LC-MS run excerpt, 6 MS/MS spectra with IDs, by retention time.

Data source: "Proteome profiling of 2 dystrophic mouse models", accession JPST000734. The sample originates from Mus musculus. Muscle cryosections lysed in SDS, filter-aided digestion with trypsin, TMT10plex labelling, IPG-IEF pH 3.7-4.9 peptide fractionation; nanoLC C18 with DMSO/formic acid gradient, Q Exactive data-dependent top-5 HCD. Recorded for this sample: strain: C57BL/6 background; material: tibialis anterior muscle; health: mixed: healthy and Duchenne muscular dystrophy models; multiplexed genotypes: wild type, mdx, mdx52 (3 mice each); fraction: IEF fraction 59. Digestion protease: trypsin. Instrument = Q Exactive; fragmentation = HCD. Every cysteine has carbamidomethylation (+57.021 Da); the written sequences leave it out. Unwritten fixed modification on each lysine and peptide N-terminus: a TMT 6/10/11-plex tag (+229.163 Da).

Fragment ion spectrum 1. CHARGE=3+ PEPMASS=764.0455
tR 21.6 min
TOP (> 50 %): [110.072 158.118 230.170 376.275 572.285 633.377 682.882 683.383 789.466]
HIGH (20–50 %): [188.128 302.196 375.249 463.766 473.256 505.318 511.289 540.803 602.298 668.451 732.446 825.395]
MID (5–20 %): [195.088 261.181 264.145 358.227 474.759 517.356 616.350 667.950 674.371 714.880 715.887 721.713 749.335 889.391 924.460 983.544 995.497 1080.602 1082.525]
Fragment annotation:
imm. H	110.072
GH internal	195.088
tag ion	230.170
b_1	358.227
y_1	376.275
y_6++	463.766
b_2	473.256
y_2	505.318
y_8++	540.803
b_3	602.298
y_3-NH3	616.350
y_3	633.377
y_4	732.446
b_4	749.335
y_5	789.466
b_6-CH4SO	889.391
y_7	983.544
y_8	1080.602
Suggested sequence: QDEM[Oxidation]M[Oxidation]GVASPGHGVQEK (prob. 0.99)
Molecular formula: C89[13C]8H158N24[15N]2O33S2

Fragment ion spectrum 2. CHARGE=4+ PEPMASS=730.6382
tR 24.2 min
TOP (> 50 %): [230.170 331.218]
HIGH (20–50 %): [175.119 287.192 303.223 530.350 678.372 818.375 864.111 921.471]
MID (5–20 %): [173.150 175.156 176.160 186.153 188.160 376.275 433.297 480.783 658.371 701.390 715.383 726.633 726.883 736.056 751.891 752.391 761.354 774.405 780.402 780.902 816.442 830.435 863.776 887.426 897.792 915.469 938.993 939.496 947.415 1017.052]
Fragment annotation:
y_1	175.119
tag ion	230.170
a_1	303.223
b_1	331.218
b_12+++	658.371
y_14+++	678.372
b_13+++	701.390
b_5	715.383
y_7	761.354
y_8	818.375
y_20+++	863.776
y_20+++ iso1	864.111
b_7	887.426
y_9	947.415
y_14++	1017.052
Suggested sequence: TPSAEGDKELKEEGPNSSSNR (prob. 0.90)
Molecular formula: C113[13C]12H206N31[15N]3O45

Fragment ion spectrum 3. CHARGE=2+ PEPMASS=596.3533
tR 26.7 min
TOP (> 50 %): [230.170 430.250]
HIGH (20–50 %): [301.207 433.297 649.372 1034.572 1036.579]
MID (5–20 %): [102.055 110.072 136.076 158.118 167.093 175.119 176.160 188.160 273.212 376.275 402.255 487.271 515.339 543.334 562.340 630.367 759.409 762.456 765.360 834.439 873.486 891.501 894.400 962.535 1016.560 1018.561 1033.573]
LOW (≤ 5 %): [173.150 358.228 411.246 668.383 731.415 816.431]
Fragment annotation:
imm. E	102.055
tag ion	230.170
a_1	273.212
b_1	301.207
y_1	376.275
a_2	402.255
b_2	430.250
y_2	433.297
a_3	515.339
b_3	543.334
y_3	562.340
b_4	630.367
y_4	649.372
a_5	731.415
b_5	759.409
y_5	762.456
b_6	816.431
y_6-H2O	873.486
y_6	891.501
Suggested sequence: AELSEGK (prob. 0.99)
Molecular formula: C46[13C]8H92N10[15N]2O17

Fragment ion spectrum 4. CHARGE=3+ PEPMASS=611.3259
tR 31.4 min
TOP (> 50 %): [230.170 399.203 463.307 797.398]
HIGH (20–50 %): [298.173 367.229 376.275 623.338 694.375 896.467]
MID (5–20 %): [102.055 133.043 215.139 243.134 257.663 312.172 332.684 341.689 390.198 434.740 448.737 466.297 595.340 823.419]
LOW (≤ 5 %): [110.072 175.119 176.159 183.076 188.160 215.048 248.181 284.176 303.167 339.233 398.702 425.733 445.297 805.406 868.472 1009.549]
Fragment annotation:
imm. E	102.055
imm. H	110.072
imm. C(cam)	133.043
LE-CO internal	215.139
tag ion	230.170
LE internal	243.134
b_3++	298.173
y_3-H2O++	303.167
y_3++	312.172
b_4-H2O++	332.684
a_1	339.233
b_4++	341.689
b_1	367.229
y_1	376.275
b_5-H2O++	390.198
b_5++	399.203
y_2-H2O	445.297
b_6++	448.737
y_2	463.307
b_2	466.297
b_3	595.340
y_3	623.338
y_4	694.375
b_5	797.398
y_5-H2O	805.406
y_5	823.419
a_6	868.472
b_6	896.467
b_7	1009.549
Suggested sequence: HVESDVLEACSK (prob. 0.99)
Molecular formula: C72[13C]8H132N18[15N]2O26S

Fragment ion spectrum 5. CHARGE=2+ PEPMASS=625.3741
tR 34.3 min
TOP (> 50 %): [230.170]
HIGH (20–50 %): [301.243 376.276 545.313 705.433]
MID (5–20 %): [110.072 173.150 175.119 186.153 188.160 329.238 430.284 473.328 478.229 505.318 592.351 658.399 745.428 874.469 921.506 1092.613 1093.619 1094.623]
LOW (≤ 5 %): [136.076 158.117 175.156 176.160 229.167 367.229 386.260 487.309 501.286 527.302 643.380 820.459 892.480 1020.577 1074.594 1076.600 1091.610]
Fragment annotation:
tag ion	230.170
a_1	301.243
b_1	329.238
y_1	376.276
b_2	430.284
y_2-H2O	487.309
y_2	505.318
b_3-H2O	527.302
b_3	545.313
y_3	592.351
b_4	658.399
y_4	705.433
b_5	745.428
y_5	820.459
b_6	874.469
y_6	921.506
Suggested sequence: VTDLSEK (prob. 0.99)
Molecular formula: C49[13C]8H98N10[15N]2O18

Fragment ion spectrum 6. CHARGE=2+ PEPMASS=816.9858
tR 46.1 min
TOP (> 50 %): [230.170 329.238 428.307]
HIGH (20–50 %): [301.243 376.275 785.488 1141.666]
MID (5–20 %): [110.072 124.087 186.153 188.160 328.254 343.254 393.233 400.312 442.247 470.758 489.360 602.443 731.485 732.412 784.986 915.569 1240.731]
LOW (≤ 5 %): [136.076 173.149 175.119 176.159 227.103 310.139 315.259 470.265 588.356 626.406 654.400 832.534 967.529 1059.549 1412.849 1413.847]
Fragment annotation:
PE internal	227.103
tag ion	230.170
a_1	301.243
b_1	329.238
y_1	376.275
a_2	400.312
b_2	428.307
y_2	489.360
y_3	602.443
a_4	626.406
b_4	654.400
y_4	731.485
parent-CH4SO++	784.986
parent-CH4SO++ iso1	785.488
y_5	832.534
y_6-CH4SO	915.569
b_7-CH4SO	967.529
y_8-CH4SO	1141.666
y_9-CH4SO	1240.731
Suggested sequence: VVPEM[Oxidation]TEILK (prob. 0.99)
Molecular formula: C68[13C]8H131N13[15N]2O21S